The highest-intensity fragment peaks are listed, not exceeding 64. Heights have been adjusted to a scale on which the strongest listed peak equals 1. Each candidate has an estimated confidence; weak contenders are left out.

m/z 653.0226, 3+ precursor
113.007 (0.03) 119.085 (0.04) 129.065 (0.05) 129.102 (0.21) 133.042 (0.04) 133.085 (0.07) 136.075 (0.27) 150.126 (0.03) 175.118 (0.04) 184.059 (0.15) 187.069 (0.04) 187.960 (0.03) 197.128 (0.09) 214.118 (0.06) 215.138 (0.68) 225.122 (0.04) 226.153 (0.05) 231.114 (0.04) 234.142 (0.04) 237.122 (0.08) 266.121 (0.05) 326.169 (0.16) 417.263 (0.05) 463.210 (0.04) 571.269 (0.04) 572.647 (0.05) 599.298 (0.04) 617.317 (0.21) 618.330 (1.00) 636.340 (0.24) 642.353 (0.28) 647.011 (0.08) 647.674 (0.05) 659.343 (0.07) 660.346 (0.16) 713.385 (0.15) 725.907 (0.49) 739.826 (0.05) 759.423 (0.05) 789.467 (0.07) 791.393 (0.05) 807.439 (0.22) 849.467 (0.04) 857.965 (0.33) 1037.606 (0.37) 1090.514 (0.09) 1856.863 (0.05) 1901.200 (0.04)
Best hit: EITYGNNKPVKAPLQER (highly likely)
Modified residues: none | Precursor mass error: +1.6 ppm | Bond coverage: 7 of 16 | Observed mass: 1956.046 Da
Peak identities:
ion	m/z
imm. Y	136.075
y1	175.118
int. PV	197.128
a2	215.138
b2-H2O	225.122
int. KP	226.153
b3-H2O	326.169
y5	642.353
precursor-H2O^3+	647.011
y6	713.385
y13^2+	725.907
y14^2+	807.439
y15^2+	857.965
y9	1037.606

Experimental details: Source organism: Homo sapiens. Sample details: material: seminal plasma. Protein digestion was performed with trypsin. Precursors were fragmented using HCD.